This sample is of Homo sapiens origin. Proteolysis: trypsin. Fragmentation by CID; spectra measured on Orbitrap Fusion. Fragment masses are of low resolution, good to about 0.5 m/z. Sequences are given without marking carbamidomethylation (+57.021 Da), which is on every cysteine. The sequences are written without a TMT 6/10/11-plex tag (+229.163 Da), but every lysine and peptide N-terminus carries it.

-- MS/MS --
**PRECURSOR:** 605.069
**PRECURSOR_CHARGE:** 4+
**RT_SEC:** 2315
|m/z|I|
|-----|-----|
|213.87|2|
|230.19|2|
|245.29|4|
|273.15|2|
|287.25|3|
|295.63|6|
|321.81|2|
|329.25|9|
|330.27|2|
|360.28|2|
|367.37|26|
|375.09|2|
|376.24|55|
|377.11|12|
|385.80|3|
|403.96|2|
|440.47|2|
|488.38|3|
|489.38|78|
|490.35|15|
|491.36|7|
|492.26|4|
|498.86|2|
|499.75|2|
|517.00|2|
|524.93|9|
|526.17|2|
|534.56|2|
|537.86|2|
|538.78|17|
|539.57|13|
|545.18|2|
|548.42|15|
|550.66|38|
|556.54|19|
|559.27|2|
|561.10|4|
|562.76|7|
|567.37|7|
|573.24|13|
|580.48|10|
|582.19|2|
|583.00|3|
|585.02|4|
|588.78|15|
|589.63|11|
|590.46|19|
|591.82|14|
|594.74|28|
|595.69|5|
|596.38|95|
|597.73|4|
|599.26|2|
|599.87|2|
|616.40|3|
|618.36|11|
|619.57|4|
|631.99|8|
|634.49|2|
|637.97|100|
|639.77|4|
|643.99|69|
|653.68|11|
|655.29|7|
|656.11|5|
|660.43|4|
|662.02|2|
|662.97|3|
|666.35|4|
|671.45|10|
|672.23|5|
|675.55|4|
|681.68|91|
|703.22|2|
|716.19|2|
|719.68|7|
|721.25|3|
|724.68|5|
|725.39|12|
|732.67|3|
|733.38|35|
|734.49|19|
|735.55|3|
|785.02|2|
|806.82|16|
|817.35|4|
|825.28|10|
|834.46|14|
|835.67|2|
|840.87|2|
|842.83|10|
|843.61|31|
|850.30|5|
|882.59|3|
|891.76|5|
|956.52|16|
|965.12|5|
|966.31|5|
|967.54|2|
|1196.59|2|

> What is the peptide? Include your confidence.
VPFCPM[+15.9949]VGSEVYSTEIK, probability 0.99

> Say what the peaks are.
b1 329.25
b4 2+ 367.37
y1 376.24
y1 isotope 377.11
y2 489.38
y2 isotope 490.35
b7 2+ 538.78
b8 2+ 567.37
b3 573.24
y8-H2O 2+ 590.46
y3 618.36
y10 2+ 671.45
b4 733.38
b4 isotope 734.49
b12 2+ 806.82
y13 2+ 842.83

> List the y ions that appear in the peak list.
y1, y2, y3, y10 and y13.